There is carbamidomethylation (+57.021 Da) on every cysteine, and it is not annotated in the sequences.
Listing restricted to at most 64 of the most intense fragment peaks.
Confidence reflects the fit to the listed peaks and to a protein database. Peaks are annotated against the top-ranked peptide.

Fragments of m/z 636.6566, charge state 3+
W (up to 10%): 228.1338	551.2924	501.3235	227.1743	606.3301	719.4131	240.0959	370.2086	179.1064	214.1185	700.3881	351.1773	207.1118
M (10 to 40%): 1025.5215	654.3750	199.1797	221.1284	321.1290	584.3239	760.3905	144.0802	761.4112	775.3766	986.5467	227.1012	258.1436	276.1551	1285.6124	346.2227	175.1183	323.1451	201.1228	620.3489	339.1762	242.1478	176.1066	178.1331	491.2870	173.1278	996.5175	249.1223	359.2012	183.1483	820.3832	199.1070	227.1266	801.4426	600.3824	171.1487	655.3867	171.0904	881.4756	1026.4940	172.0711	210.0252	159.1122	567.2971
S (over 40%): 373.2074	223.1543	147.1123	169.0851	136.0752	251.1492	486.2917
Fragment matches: y3 = 373.2074 | a2 = 223.1543 | y1 = 147.1123 | imm(Y) = 136.0752 | b2 = 251.1492 | y7 = 775.3766 | y2-H2O = 258.1436 | y2 = 276.1551 | b3-H2O = 346.2227 | b5 = 620.3489 | b8 = 996.5175 | y9 = 1026.4940 | b9²⁺ = 567.2971 | b6 = 719.4131 | internal-LQQ = 370.2086
What it could be:
1. HILQQVYNHSVTDPEK, 99%
Formula: C84H130N24O27 | Theoretical neutral mass: 1906.9537 Da | Matched intensity: 36% | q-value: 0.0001 | Protein match: Histone-lysine N-methyltransferase, H3 lysine-79 specific (Dot1l, H9LAN6) | Organism: Mus musculus | Measured neutral mass: 1906.948 Da | Order taken from the database: H1-I2, L3-Q5, S10-D13

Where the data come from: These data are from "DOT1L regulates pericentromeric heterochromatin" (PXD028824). Material from Mus musculus was analysed. Experimental condition: material: embryonic stem cells. The protein sample was treated with trypsin for digestion. The mass spectrometer used for acquisition was Q Exactive Plus.